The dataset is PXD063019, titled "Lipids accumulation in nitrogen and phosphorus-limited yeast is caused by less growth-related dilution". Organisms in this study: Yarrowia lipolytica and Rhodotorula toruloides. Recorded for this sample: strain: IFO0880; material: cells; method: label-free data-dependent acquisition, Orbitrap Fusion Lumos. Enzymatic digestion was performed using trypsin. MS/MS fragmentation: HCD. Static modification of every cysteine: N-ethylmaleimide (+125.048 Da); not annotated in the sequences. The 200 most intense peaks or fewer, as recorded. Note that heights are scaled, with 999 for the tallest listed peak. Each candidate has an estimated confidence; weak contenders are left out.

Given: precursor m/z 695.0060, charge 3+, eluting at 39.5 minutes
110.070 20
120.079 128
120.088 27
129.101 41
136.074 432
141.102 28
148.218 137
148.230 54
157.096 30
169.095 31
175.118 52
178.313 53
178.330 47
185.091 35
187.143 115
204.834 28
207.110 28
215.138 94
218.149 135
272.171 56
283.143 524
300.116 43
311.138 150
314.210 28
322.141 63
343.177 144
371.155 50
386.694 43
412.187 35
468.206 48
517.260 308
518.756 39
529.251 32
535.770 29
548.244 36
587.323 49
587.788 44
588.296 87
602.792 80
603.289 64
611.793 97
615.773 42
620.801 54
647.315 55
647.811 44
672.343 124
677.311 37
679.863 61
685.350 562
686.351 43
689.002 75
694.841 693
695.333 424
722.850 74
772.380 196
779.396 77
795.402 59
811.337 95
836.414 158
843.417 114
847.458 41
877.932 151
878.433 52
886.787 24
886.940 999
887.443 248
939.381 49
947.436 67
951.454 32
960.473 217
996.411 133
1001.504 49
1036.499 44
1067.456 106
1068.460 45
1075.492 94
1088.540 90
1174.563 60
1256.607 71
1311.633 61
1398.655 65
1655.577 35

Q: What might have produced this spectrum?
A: YFTNLRPSSSSASPAPSDAK (prob. 0.99)

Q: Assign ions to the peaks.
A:
- immonium F, 120.079
- y1-H2O, 129.101
- immonium Y, 136.074
- int. PA-CO, 141.102
- int. PS-CO, 157.096
- int. PA, 169.095
- int. PS, 185.091
- y2, 218.149
- a2, 283.143
- int. PSD, 300.116
- b2, 311.138
- y7^2, 343.177
- int. APSD, 371.155
- y8^2, 386.694
- b3, 412.187
- int. PAPSD, 468.206
- y5, 517.260
- y6, 588.296
- b11-H2O^2, 611.793
- b11^2, 620.801
- b12-H2O^2, 647.315
- b12-H2O^2 isotope, 647.811
- y7, 685.350
- y7 isotope, 686.351
- parent-H2O^3, 689.002
- y15^2, 722.850
- y8, 772.380
- y16^2, 779.396
- y17^2, 836.414
- y9, 843.417
- y18-H2O^2, 877.932
- y18-H2O^2 isotope, 878.433
- y18^2, 886.940
- y18^2 isotope, 887.443
- y19^2, 960.473
- b12, 1311.633
- b13, 1398.655

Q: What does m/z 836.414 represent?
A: Ion: y17^2. m/z: 836.414. Corresponds to the last 17 residues (NLRPSSSSASPAPSDAK), charge 2+.

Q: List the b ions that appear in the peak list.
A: b2, b3, b11, b12 and b13.

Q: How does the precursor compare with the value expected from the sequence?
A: By calculation the m/z is 695.0079, which means an error of -2.7 ppm.

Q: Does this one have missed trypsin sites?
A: No missed cleavages.